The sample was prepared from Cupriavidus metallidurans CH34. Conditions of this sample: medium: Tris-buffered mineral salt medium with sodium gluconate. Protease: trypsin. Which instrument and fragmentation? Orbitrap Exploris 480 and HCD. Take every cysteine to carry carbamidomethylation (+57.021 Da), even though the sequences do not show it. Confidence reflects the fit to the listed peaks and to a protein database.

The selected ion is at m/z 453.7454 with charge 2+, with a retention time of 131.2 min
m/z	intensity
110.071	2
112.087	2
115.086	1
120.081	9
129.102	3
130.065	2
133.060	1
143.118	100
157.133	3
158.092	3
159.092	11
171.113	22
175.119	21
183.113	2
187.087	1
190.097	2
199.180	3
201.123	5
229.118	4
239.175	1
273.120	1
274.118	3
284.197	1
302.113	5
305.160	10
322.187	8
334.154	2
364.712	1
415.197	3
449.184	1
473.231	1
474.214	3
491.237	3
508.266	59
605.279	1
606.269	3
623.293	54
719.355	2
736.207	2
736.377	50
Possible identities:
1) GLLDWFR | high, 99%
PTMs: none
Elemental formula: C44H63N11O10
Mass error: +0.3 ppm
Matched intensity: 92%
Backbone bonds with an ion: 5 of 6
Taxon: Cupriavidus metallidurans
Neutral mass: 905.476 Da
Marked peaks: 112.087 [R-NH3 immonium], 120.081 [F immonium], 143.118 [a2], 158.092 [y1-NH3], 159.092 [W immonium], 171.113 [b2], 175.119 [y1], 201.123 [int(LD-CO)], 229.118 [int(LD)], 274.118 [int(DW-CO)], 284.197 [b3], 302.113 [int(DW)], 305.160 [y2-NH3], 322.187 [y2], 334.154 [int(WF)], 415.197 [int(LDW)], 449.184 [int(DWF)], 491.237 [y3-NH3], 508.266 [y3], 605.279 [y4-H2O], 606.269 [y4-NH3], 623.293 [y4], 719.355 [y5-NH3], 736.377 [y5]